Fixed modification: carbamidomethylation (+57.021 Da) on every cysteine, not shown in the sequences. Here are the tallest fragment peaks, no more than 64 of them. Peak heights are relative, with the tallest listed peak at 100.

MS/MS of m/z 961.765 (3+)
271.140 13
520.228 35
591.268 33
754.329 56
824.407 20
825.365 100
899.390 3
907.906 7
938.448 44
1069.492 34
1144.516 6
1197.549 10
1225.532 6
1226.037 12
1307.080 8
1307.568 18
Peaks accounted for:
| m/z | ion |
|---|---|
| 520.228 | y4 |
| 591.268 | y5 |
| 754.329 | y6 |
| 825.365 | y7 |
| 938.448 | y8 |
| 1069.492 | y9 |
| 1197.549 | y11 |
| 1225.532 | y21^2+ |
| 1307.080 | y22^2+ |
| 271.140 | b3 |
| 824.407 | b7 |
| 907.906 | b16^2+ |
| 899.390 | b16-NH3^2+ |
| 1226.037 | y21^2+ isotope |
Peptide call: GNVYYARPQFCTDNGAMIAYAGCQR
Probability correct: 90%
Not ruled out: none
Mods: only the fixed ones; Monoisotopic mass: 2882.2687 Da; Matched intensity: 94%; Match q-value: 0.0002; Precursor neutral mass: 2882.273 Da

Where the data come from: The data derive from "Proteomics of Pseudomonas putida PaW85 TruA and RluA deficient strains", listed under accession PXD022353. Origin (species): Pseudomonas putida KT2440. Conditions of this sample: strain: PaW85 (KT2440 isogenic); material: whole cells; genotype: truA deletion; medium: M9 glucose + casamino acids; time: mid-log phase. Digestion of the proteins employed trypsin. The mass spectrometer was LTQ Orbitrap XL.